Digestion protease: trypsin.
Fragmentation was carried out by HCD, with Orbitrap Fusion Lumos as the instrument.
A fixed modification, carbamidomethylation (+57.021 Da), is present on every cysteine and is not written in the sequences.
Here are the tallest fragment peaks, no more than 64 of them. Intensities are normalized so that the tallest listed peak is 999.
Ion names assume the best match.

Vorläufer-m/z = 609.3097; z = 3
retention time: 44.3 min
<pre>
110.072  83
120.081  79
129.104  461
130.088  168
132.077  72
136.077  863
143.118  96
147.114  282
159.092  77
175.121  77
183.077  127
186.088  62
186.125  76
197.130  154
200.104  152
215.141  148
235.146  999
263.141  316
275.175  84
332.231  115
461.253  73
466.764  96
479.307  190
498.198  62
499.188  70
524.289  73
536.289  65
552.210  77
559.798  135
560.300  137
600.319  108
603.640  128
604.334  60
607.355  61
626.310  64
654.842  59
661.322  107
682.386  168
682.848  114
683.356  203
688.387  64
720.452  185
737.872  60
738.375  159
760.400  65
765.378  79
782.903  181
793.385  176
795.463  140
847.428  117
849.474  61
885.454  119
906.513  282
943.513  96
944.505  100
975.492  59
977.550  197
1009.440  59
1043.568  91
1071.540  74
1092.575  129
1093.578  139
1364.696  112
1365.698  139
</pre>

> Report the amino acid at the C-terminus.
The residue is lysine (K).

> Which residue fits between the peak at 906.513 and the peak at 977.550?
Gap: 71.037 | Match: alanine (A) | Residue mass: 71.037

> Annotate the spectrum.
- 147.114: y1 +K
- 332.231: y3 +GK
- 479.307: y4 +F
- 607.355: y5 +Q
- 720.452: y6 +L
- 849.474: y7 +E
- 906.513: y8 +G
- 977.550: y9 +A
- 1092.575: y10 +D
- 1364.696: y14
- 682.848: y14^2
- 263.141: b2 +YV
- 129.104: y1-H2O
- 130.088: y1-NH3
- 737.872: y15-H2O^2
- 738.375: y15-NH3^2
- 235.146: a2
- 603.640: parent-NH3^3
- 186.088: internal-QG
- 186.125: internal-GK
- 200.104: internal-AQ
- 461.253: internal-QFGK
- 120.081: immonium F
- 136.077: immonium Y
- 1093.578: y10 M+1
- 1365.698: y14 M+1

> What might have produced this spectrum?
YVAQGGGTDAGELQFGKK [fairly high]

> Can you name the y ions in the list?
y1, y3, y4, y5, y6, y7, y8, y9, y10 and y14.